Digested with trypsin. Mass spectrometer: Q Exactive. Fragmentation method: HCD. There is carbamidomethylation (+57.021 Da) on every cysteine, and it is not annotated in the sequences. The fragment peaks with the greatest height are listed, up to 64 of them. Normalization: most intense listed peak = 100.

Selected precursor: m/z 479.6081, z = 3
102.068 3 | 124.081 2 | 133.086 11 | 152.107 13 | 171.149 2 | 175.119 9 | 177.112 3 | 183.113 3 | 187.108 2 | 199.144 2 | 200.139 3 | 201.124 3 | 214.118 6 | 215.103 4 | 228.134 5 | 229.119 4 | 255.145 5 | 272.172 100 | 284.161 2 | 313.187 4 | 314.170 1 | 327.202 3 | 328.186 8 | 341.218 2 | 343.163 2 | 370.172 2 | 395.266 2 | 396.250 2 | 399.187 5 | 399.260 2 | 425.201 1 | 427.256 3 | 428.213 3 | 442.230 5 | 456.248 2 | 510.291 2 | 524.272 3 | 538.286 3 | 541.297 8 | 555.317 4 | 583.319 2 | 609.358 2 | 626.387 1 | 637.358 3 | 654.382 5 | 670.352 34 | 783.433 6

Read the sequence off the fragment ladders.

Precursor m/z = 479.6081, charge = 3+, neutral mass = 1435.802 Da.

y fragments, read from the C-terminus, starting with one water and one proton (19.018):
y1 175.119: +156.101 = R
y2 272.172: +97.053 = P
y 583.319: +311.147 = an open gap
y 670.352: +87.033 = S
y 783.433: +113.081 = L/I
Mass difference, last y ion to MH+: 653.38 = an open gap

From the N-terminus, the b series, with one proton (1.007) as its origin:
b2 229.119: +228.112 = a gap that could be D + L/I, or E + V, or M + P
b3 328.186: +99.067 = V
b4 427.256: +99.070 = V
b5 541.297: +114.041 = N
b6 654.382: +113.085 = L/I

Together the steps give [gap 228.112]VVNLLS[gap 311.147]PR, with each open stretch written as its mass. I and L are not distinguished.

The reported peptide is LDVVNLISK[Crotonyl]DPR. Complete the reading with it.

- LD: calculated 228.111, observed 228.112
- K[Crotonyl]D: calculated 311.148, observed 311.147
The whole peptide comes to 1435.803 Da, against 1435.802 measured.

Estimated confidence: 99%
Fragment assignments:
175.119: y1 +R
272.172: y2 +P
583.319: y4 +K[Crotonyl]D
670.352: y5 +S
783.433: y6 +I
555.317: y9^2 +VNL
229.119: b2 +LD
328.186: b3 +V
427.256: b4 +V
541.297: b5 +N
654.382: b6 +L
255.145: y2-NH3
370.172: y3-NH3
524.272: b5-NH3
637.358: b6-NH3
201.124: a2
399.260: a4
626.387: a6
171.149: internal VV-CO
187.108: internal DV-CO
199.144: internal VV
200.139: internal NL-CO
214.118: internal VN
215.103: internal DV
228.134: internal NL
284.161: internal SK[Crotonyl]
313.187: internal VVN
314.170: internal DVV
327.202: internal VNL
341.218: internal NLI
399.187: internal SK[Crotonyl]D
428.213: internal DVVN